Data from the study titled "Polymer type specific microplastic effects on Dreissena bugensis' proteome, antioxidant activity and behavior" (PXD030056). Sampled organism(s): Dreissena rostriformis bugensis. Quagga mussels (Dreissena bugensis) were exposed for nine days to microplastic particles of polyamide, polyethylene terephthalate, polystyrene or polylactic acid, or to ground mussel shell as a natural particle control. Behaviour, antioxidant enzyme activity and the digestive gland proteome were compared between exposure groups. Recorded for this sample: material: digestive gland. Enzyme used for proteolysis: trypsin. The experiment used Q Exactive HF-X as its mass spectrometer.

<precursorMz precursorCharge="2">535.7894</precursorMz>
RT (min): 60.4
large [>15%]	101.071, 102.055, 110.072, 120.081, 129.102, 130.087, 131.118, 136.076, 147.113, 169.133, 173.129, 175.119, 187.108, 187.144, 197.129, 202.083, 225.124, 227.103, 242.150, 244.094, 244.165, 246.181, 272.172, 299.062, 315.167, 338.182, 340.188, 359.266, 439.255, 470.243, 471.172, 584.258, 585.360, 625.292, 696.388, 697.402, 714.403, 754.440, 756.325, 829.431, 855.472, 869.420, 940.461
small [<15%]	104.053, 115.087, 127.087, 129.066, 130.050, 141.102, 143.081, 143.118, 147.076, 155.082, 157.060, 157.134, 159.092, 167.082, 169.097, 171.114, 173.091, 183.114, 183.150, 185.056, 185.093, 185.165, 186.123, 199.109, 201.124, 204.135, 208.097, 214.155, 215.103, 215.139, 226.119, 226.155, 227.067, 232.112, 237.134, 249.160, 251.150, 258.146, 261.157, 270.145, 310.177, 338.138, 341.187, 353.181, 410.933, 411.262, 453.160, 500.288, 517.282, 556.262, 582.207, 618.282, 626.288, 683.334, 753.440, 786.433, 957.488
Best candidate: LQDEPELVK
Certainty: 99%
Mods: none; Formula: C47H79N11O17; Monoisotopic mass: 1069.5655 Da; Precursor error: -1.2 ppm; Intensity explained: 36%; Protein: phosphoenolpyruvate mutase (DPMN_014775, A0A9D4N7Y8); Residues: 321-329; Neutral mass: 1069.564 Da; Order not shown by the fragments: P5-E6
Assignments: 147.113 y1; 246.181 y2; 359.266 y3; 585.360 y5; 714.403 y6; 829.431 y7; 957.488 y8; 242.150 b2; 129.102 y1-H2O; 130.087 y1-NH3; 696.388 y6-H2O; 940.461 y8-NH3; 470.243 y8-H2O(2+); 225.124 b2-NH3; 214.155 a2; 340.188 int. PEL; 439.255 int. PELV; 471.172 int. DEPE; 101.071 Q immonium; 102.055 E immonium